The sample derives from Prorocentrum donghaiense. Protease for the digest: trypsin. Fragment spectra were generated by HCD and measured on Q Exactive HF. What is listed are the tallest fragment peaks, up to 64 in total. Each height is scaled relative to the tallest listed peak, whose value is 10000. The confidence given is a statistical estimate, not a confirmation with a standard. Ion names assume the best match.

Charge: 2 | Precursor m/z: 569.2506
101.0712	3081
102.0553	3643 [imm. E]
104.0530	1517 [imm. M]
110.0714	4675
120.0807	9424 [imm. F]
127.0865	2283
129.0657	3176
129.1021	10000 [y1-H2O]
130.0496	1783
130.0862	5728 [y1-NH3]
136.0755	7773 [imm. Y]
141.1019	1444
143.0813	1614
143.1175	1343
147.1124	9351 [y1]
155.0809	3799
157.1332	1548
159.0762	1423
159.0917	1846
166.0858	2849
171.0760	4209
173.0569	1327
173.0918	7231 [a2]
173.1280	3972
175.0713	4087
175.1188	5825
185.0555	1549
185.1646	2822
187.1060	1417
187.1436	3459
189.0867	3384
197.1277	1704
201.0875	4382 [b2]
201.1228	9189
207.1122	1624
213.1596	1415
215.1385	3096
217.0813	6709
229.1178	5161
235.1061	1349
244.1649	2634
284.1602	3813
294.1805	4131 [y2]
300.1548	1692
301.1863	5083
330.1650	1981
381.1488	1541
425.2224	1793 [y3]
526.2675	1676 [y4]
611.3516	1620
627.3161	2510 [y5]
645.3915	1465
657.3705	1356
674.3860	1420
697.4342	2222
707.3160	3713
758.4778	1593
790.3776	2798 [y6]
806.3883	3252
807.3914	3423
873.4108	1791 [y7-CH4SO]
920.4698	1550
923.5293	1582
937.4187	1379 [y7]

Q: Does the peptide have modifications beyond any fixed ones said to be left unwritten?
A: The answer is yes: oxidation on M3.

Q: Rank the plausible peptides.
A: AEM[Oxidation]YTTMFK - 99%